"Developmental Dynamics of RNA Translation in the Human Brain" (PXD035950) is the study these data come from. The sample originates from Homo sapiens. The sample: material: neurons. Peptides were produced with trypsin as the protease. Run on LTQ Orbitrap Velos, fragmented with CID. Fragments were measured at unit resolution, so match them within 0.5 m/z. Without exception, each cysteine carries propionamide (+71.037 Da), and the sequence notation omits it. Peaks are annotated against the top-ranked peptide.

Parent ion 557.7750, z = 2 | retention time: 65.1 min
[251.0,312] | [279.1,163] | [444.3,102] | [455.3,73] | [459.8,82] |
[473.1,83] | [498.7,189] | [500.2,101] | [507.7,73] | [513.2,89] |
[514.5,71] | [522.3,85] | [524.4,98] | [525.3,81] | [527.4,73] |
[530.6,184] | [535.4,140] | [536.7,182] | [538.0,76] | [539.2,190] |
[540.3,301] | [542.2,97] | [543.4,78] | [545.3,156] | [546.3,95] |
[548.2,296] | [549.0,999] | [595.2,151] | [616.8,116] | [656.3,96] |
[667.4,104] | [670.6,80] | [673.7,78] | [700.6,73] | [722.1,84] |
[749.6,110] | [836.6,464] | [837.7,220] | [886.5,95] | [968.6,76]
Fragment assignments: 251.0 = a2 | 279.1 = b2 | 549.0 = prec-H2O++ | 749.6 = y6 | 836.6 = y7 | 837.7 = y7 iso1 | 968.6 = b8
Leading candidate: DYSDFQIVK
Probability: 95%
PTMs: none
Calculated monoisotopic mass: 1113.5342 Da
Mass error: +1.1 ppm
Bonds covered: 3 of 8
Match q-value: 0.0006
Protein: Acylphosphatase-1 (ACYP1, P07311)
Protein positions: 91-99
Termini: one end was not made by the enzyme